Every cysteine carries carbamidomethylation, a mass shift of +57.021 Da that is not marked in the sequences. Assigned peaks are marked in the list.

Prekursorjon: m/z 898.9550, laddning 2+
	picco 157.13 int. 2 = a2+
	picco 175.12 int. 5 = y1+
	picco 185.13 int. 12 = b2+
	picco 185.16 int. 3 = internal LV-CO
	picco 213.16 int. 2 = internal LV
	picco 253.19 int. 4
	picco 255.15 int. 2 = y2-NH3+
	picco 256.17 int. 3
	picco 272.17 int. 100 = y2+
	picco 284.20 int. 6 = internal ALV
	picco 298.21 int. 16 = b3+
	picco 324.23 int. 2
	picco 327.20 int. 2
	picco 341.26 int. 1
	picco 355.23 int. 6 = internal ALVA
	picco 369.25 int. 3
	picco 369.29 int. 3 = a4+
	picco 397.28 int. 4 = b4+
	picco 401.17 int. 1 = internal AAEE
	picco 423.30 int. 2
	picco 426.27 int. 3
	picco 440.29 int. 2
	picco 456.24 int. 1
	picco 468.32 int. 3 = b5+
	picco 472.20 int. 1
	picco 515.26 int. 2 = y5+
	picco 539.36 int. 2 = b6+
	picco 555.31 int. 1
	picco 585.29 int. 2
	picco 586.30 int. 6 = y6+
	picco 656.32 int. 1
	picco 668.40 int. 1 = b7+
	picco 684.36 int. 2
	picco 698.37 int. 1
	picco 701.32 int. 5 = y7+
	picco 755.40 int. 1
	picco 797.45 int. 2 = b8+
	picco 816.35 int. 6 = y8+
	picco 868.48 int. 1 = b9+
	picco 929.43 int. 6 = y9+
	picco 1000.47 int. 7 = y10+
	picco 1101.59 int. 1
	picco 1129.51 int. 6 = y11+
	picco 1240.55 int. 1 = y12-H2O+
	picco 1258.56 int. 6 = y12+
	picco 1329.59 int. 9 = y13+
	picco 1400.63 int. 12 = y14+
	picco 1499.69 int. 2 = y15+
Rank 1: LALVAAEEALDDAGADPR, secure
PTMs: none
Chemical formula: C76H125N21O29
Theoretical neutral mass: 1795.8952 Da
Intensity explained: 88%
Backbone bonds with an ion: 14 of 17
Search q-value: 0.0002
Source protein: Actinorhodin polyketide putative beta-ketoacyl synthase 2 (SRIMR7_02400, A0ABY3YSM7)
Position in protein: 92-109
Taxon: Streptomyces rimosus
Neutral mass: 1795.895 Da
Stretches of unproven order: L1-A2, G14-D16

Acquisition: Origin (species): Streptomyces rimosus subsp. rimosus. Protease for the digest: trypsin. Instrument = Q Exactive HF. The software merged each recognised isotope cluster into one peak at charge 1.